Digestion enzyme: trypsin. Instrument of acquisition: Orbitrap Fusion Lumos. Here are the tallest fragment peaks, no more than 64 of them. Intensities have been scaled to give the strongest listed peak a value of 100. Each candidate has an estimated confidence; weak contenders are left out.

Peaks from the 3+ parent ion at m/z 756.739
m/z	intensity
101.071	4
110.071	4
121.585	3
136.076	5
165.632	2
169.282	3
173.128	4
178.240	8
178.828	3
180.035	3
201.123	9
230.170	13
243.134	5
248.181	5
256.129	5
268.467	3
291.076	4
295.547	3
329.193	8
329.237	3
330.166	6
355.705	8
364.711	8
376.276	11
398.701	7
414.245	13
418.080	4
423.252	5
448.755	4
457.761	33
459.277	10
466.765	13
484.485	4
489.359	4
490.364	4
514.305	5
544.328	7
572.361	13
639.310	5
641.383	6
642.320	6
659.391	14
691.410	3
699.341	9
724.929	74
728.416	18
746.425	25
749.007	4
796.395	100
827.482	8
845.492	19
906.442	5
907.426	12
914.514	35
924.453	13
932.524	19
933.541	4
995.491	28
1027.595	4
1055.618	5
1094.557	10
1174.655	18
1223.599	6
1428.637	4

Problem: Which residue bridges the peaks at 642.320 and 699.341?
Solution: The gap equals 57.021 and corresponds to glycine (G), which has a residue mass of 57.021.

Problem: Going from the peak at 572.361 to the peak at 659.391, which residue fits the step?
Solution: The gap comes to 87.030. The residue that fits is serine (S), residue mass 87.032.

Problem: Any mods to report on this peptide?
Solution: Yes, record a TMT 6/10/11-plex tag on the N-terminus.

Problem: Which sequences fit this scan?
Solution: (tmt)-AASISSVSLEVAQPGPSEGPR
Confidence: firm

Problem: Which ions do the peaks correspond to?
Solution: imm Q at 101.071 | int. SI-CO at 173.128 | int. SI at 201.123 | cleaved tag at 230.170 | int. LE at 243.134 | y3+ at 329.193 | int. SLE at 330.166 | y8++ at 398.701 | b3+ at 459.277 | b4+ at 572.361 | b5-H2O+ at 641.383 | y6+ at 642.320 | b5+ at 659.391 | y7+ at 699.341 | b6-H2O+ at 728.416 | b6+ at 746.425 | y8+ at 796.395 | b7-H2O+ at 827.482 | b7+ at 845.492 | y9-H2O+ at 906.442 | y9-NH3+ at 907.426 | b8-H2O+ at 914.514 | y9+ at 924.453 | b8+ at 932.524 | y10+ at 995.491 | b9-H2O+ at 1027.595 | y11+ at 1094.557 | b10+ at 1174.655 | y12+ at 1223.599

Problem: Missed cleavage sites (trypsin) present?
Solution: It has none.

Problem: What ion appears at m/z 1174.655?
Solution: m/z 1174.655 is due to b10+, that is, the first 10 residues (AASISSVSLE), charge 1+.

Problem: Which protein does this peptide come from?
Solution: Heparan sulfate proteoglycan 2 (HSPG2, A0ABI8AJX6), residues 1520 to 1540.